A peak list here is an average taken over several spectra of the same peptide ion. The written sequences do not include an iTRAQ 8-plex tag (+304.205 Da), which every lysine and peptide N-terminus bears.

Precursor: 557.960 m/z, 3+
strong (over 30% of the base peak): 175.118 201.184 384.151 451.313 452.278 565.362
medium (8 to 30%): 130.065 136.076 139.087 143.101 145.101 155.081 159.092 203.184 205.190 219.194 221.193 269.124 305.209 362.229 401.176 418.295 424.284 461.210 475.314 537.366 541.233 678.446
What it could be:
#1 FLLSDSFPGNDR | 0.90
Formula: C68[13C]7H114N19[15N]O23; Explained intensity: 56%; Cleavages seen: 5 of 11
Fragment assignments:
ion	m/z
PG internal	155.08
y1	175.12
PGN internal	269.12
whole tag	305.21
PGND internal	384.15
a1	424.28
b1	452.28
y4	461.21
a2	537.37
y5-NH3	541.23
b2	565.36
b3	678.45

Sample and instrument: Material from Arabidopsis thaliana was analysed. Precursor fragmentation: HCD.